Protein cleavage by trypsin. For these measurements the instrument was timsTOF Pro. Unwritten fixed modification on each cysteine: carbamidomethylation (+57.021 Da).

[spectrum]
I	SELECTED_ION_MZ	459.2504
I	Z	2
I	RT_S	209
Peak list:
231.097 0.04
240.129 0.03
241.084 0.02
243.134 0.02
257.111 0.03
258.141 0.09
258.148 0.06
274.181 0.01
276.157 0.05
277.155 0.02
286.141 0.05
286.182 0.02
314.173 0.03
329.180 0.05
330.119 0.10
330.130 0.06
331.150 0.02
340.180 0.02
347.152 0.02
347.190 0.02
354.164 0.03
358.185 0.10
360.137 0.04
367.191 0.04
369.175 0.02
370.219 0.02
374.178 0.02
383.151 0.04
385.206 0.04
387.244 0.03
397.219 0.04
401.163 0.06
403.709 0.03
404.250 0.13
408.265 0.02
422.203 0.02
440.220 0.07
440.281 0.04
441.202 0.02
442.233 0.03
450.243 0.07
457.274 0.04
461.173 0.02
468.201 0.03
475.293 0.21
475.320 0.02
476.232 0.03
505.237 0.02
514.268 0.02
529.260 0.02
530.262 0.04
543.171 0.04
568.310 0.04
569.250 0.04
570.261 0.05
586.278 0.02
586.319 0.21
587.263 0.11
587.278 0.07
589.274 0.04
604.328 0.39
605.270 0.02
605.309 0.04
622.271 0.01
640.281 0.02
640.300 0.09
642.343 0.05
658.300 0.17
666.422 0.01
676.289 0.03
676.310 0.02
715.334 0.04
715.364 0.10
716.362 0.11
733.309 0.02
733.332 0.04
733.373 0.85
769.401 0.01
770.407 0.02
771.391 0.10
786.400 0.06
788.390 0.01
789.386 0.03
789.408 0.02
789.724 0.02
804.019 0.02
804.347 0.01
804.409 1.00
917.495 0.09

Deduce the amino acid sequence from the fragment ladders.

Precursor m/z 459.2504 at 2+ works out to 916.486 Da neutral mass.

Beginning at water plus a proton (19.018), read the y ions from the C-terminus:
y2 276.157: +257.139 = a gap, perhaps E + K, or R + T
y3 404.250: +128.093 = K
y4 475.293: +71.043 = A
y5 604.328: +129.035 = E
y6 733.373: +129.045 = E
y7 804.409: +71.036 = A
Step from the last y ion to MH+: 113.08 = L/I

b ladder (N-terminus first), start = proton (1.007):
b 314.173: +313.166 = a gap (residues unknown)
b 642.343: +328.170 = a gap (residues unknown)
b 771.391: +129.048 = E
MH+ less water exceeds the last b ion by 128.09, corresponding to K

The matched sequence, LAEEAKEK, has a theoretical mass of 916.487 Da. Caveat: nothing in these steps tells L from I.

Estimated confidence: 99%
Peaks accounted for: 276.157 [y2] | 404.250 [y3] | 475.293 [y4] | 604.328 [y5] | 733.373 [y6] | 367.191 [y6++] | 804.409 [y7] | 314.173 [b3] | 642.343 [b6] | 771.391 [b7] | 258.148 [y2-H2O] | 457.274 [y4-H2O] | 586.319 [y5-H2O] | 715.364 [y6-H2O] | 358.185 [y6-H2O++] | 786.400 [y7-H2O] | 286.182 [a3] | 450.243 [prec-H2O++] | 917.495 [prec] | 329.180 [EAK internal] | 330.130 [AEE internal]